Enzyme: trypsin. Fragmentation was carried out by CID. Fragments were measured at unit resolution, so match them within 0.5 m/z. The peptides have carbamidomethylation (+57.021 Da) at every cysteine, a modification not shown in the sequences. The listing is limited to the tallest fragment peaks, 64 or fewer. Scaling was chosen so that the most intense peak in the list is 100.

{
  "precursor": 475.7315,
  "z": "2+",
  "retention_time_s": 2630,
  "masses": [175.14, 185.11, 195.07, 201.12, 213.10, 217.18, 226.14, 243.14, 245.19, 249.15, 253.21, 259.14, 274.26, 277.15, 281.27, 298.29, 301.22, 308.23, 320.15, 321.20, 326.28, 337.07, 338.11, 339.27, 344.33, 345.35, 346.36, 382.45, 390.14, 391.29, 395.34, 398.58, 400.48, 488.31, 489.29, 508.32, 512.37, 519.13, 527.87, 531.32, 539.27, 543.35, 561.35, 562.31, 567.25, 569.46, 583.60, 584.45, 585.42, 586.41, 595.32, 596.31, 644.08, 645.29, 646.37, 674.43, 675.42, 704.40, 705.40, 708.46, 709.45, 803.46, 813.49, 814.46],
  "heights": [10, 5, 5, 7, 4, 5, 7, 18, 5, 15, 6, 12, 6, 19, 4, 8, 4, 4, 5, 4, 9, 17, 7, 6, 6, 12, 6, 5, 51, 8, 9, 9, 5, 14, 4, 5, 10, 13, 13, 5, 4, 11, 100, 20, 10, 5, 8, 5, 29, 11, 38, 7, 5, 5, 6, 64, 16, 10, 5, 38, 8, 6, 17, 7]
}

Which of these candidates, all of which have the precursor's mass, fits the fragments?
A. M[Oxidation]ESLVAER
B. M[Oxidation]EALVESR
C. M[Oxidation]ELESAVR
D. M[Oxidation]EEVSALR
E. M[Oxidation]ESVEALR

Candidate C.

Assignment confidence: 90%
Peak annotations: 175.14 = y1, 249.15 = a2, 259.14 = b2-H2O, 274.26 = y2, 277.15 = b2, 345.35 = y3, 390.14 = b3, 391.29 = b3 iso1, 519.13 = b4, 543.35 = y5-H2O, 561.35 = y5, 562.31 = y5 iso1, 674.43 = y6, 675.42 = y6 iso1, 803.46 = y7